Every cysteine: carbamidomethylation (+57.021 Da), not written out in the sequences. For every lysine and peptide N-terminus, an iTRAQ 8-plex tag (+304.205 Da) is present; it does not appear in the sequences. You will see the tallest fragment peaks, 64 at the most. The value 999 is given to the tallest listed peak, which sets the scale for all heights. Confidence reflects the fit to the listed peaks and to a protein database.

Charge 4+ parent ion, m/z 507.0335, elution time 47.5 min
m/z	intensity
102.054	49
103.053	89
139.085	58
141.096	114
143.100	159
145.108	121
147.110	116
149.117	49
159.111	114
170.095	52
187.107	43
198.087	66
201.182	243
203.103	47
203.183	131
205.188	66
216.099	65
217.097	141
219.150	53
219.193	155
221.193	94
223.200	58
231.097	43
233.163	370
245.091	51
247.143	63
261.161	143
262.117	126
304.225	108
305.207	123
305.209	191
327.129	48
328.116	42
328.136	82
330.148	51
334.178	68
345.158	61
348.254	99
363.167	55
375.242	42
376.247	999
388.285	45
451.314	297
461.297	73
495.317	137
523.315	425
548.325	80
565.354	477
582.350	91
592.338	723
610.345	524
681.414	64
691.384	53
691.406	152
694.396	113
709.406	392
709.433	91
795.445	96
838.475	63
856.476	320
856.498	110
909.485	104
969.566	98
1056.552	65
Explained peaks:
b1: 376.247
b3-18: 592.338
b3: 610.345
y2: 565.354
b2: 523.315
b4: 709.406
b5: 856.476
y1: 451.314
intact tag: 305.209
b4-18: 691.406
a2: 495.317
int FN: 262.117
int SV-28: 159.111
y3: 694.396
y5: 909.485
a1: 348.254
b6: 969.566
y4: 795.445
a3: 582.350
y2-17: 548.325
y6: 1056.552
a4: 681.414
int VF: 247.143
b5-18: 838.475
Imm-E: 102.054
int SV: 187.107
int TE: 231.097
Candidate peptides:
* AFSVFLFNTENK (firm, 99%)
Calculated mass: 2024.1192 Da
Bonds covered: 11 of 11
From protein: Isopentenyl-diphosphate Delta-isomerase 1 (Idi1, P58044)
Position in protein: 53-64
Order not fixed by the main ion series: none

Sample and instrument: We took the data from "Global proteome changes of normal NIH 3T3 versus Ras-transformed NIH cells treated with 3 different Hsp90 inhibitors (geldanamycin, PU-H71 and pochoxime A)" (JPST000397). The biological source of the sample is Mus musculus. Recorded for this sample: material: cultured fibroblast cells; time: 24 h treatment; medium: DMEM with 10% fetal bovine serum; mixed in run: normal NIH-3T3 and Ras-transformed NIH-3T3 cells treated with vehicle (DMSO), geldanamycin, PU-H71 or pochoxime A. Protease for the digest: trypsin. Acquisition was done on TripleTOF 5600.